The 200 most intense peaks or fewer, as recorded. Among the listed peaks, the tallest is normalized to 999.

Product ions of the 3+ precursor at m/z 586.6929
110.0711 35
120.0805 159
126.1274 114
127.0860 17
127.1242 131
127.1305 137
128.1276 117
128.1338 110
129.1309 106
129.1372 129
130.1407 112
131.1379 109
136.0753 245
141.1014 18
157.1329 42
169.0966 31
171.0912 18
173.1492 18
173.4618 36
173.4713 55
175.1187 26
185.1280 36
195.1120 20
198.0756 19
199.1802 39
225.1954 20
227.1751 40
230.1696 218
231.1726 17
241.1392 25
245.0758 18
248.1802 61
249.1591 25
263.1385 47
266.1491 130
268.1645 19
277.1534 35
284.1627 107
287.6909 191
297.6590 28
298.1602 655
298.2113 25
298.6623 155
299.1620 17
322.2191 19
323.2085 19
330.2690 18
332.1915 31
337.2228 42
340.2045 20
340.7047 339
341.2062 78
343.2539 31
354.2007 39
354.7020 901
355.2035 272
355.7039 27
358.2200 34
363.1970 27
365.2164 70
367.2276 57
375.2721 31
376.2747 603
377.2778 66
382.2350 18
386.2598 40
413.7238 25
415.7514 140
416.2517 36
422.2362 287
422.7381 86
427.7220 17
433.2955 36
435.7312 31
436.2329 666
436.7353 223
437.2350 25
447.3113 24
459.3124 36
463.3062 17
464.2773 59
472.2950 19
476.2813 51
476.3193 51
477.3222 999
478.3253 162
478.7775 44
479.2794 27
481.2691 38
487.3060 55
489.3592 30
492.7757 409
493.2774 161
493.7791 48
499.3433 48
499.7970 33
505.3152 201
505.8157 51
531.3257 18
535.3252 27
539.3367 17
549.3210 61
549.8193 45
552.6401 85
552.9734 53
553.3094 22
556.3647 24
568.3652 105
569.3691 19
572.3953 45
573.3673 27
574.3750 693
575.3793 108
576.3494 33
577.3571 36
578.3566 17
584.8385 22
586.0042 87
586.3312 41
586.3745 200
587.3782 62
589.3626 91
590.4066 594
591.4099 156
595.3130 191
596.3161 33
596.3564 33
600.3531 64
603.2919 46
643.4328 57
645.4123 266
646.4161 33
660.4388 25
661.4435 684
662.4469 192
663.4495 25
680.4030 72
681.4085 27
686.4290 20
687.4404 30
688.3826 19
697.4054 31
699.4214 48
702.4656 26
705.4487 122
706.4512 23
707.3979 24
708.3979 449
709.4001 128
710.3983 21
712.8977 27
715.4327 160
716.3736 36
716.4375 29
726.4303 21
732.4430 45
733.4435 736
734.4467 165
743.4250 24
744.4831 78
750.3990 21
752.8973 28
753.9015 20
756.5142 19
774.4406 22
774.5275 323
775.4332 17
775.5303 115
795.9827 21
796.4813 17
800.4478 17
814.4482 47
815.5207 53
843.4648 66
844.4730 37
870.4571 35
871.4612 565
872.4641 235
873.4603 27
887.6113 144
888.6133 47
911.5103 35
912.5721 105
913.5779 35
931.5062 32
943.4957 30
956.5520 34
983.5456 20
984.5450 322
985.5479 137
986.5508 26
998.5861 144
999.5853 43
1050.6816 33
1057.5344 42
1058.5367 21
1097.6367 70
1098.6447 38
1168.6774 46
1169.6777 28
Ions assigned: 477.3222 y2; 354.7020 b4(2+); 661.4435 y4; 436.2329 b5(2+); 298.1602 b3(2+); 376.2747 y1; 590.4066 y3; 871.4612 b5; 708.3979 b4; 492.7757 b6(2+); 774.5275 y5; 984.5450 b6; 355.2035 b4(2+)+i; 136.0753 imm(Y); 872.4641 b5+i; 436.7353 b5(2+)+i; 230.1696 intact tag; 662.4469 y4+i; 595.3130 b3; 478.3253 y2+i; 493.2774 b6(2+)+i; 591.4099 y3+i; 298.6623 b3(2+)+i; 887.6113 y6; 127.1305 reporter; 985.5479 b6+i; 127.1242 reporter; 129.1372 reporter; 709.4001 b4+i; 128.1276 reporter; 775.5303 y5+i; 126.1274 reporter; 130.1407 reporter; 128.1338 reporter; 131.1379 reporter; 129.1309 reporter; 680.4030 a4; 1097.6367 b7; 843.4648 a5; 377.2778 y1+i; 549.3210 b7(2+); 643.4328 y4-18; 367.2276 b1; 493.7791 b6(2+)+2i; 888.6133 y6+i; 549.8193 b7(2+)+i; 572.3953 y3-18; 157.1329 int(LA-28); 227.1751 int(LL); 199.1802 int(LL-28); 481.2691 b2; 1098.6447 b7+i; 844.4730 a5+i; 459.3124 y2-18; 185.1280 int(LA); 110.0711 imm(H); 277.1534 int(LY); 956.5520 a6; 1050.6816 y7; 596.3161 b3+i; 355.7039 b4(2+)+2i; 681.4085 a4+i; 873.4603 b5+2i; 986.5508 b6+2i; 298.2113 int(LLA); 249.1591 int(LY-28); 241.1392 b2(2+); 437.2350 b5(2+)+2i; 663.4495 y4+2i; 584.8385 b8(2+); 710.3983 b4+2i; 756.5142 y5-18; 322.2191 y4-18(2+); 427.7220 b5-17(2+); 299.1620 b3(2+)+2i; 231.1726 intact tag+i
Best hit: (tmt)-HNNLYLLALTK(tmt) [very strong]
Chemical formula: C76[13C]8H138N18[15N]2O20; Monoisotopic mass: 1757.0605 Da; Mass error: -2.1 ppm; Matched intensity: 61%; Backbone bonds with an ion: 10 of 10; From protein: AP-1 complex subunit mu-1-like protein (CTHT_0050630, G0SD31); Measured neutral mass: 1757.057 Da; Order not shown by the fragments: none

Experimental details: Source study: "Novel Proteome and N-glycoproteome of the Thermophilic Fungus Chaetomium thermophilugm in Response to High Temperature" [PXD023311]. Derived from Thermochaetoides thermophila. The sample: strain: CGMCC 3.17990; material: mycelium; medium: CCM medium; time: 3 days growth; temperature: 30, 50 and 55 °C mixed in one TMT set; fraction: 12. The protein sample was treated with trypsin for digestion. Fragmentation by HCD; spectra measured on Q Exactive Plus.